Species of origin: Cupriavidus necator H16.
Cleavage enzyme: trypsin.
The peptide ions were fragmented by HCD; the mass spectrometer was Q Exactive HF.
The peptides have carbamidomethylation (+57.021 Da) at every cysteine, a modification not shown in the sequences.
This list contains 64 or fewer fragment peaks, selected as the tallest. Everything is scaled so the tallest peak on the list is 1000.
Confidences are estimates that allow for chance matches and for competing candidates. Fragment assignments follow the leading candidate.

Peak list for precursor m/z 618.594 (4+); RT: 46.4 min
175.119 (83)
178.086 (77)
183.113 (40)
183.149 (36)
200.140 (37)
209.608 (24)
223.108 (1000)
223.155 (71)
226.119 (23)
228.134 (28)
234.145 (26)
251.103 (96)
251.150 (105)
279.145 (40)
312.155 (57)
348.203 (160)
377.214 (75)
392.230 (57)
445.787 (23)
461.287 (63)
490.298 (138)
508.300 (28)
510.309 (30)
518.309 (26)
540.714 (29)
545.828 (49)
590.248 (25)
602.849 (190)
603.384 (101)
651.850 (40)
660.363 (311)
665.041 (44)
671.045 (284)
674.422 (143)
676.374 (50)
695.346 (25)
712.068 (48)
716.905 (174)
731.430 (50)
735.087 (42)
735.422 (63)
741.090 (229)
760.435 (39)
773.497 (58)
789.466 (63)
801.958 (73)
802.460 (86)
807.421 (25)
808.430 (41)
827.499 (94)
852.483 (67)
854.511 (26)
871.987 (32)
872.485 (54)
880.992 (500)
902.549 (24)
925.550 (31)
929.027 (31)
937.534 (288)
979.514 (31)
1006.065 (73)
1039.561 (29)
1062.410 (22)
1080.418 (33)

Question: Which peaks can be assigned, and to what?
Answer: 175.12 = y1+ | 508.30 = y4+ | 445.79 = y7++ | 510.31 = y8++ | 545.83 = y9++ | 602.85 = y10++ | 660.36 = y11++ | 716.91 = y12++ | 801.96 = y14++ | 852.48 = y15++ | 880.99 = y16++ | 937.53 = y17++ | 1006.07 = y18++ | 671.05 = y18+++ | 741.09 = y20+++ | 251.10 = b2+ | 1039.56 = b10+ | 651.85 = y11-NH3++ | 871.99 = y16-H2O++ | 872.49 = y16-NH3++ | 929.03 = y17-NH3++ | 223.11 = a2+ | 223.16 = IH-CO internal | 251.15 = IH internal | 348.20 = PIH internal | 461.29 = PIHI internal | 518.31 = PIHIG internal | 802.46 = y14++ M+1

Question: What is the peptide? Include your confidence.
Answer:
1. SYPIHIGTGLLDNAELLRPHVR, 0.99